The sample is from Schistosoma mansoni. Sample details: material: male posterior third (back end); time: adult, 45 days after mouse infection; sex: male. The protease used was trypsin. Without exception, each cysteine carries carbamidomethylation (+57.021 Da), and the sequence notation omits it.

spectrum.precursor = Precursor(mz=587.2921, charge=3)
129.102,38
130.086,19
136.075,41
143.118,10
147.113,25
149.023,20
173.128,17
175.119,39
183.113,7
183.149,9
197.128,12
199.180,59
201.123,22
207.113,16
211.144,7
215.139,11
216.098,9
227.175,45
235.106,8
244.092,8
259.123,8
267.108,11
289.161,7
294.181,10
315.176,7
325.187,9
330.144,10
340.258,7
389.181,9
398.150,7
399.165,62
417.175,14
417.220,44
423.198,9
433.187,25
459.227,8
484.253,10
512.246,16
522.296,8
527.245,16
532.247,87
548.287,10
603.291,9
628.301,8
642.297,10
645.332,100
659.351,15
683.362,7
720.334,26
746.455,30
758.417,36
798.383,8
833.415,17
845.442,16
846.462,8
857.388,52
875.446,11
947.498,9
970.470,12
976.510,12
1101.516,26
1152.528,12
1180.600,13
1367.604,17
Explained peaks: {"129.102": "y1-H2O", "130.086": "y1-NH3", "147.113": "y1", "197.128": "y3++", "216.098": "b2", "294.181": "y2", "459.227": "b4", "522.296": "y4", "659.351": "y5", "857.388": "b7", "970.470": "b8", "1101.516": "b9", "1367.604": "b11"}
Peptide call: SQSRPWDIMHEVFK 99%
Chemical formula: C79H118N22O22S | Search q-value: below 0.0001 | From protein: non-specific serine/threonine protein kinase (A0A3G6V9T0) | Protein positions: 483-496